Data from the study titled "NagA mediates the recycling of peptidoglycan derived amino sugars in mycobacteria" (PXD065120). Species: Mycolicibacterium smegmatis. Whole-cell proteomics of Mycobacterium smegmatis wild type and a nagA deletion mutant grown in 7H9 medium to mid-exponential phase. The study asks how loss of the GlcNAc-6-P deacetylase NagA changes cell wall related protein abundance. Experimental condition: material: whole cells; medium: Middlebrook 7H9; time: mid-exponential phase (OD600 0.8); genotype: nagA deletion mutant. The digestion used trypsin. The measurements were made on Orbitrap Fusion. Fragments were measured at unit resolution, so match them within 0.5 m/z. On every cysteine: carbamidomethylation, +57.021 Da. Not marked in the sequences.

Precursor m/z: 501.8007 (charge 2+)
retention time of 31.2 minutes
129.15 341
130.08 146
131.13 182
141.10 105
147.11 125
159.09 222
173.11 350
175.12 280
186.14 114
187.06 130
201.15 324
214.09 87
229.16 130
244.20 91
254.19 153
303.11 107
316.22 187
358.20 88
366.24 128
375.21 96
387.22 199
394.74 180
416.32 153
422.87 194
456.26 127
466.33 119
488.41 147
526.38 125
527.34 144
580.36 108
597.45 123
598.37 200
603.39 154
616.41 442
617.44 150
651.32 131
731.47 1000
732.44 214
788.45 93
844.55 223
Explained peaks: y1-18 129.15 | a2 131.13 | b2-18 141.10 | y1 147.11 | b2 159.09 | a3 244.20 | b3-18 254.19 | y2 303.11 | y6^2 366.24 | b4 387.22 | y3 416.32 | y7^2 422.87 | y8^2 466.33 | y5 616.41 | y5 iso1 617.44 | y6 731.47 | y6 iso1 732.44 | y7 844.55
Interpretation: ASIDISIRK (0.99)
Mass error: -0.1 ppm | Bond coverage: 7 of 8 | Protein match: Protein glcG (MSMEI_1507, I7F8U3) | Position in protein: 50-58 | Species: Mycolicibacterium smegmatis | Observed mass: 1001.587 Da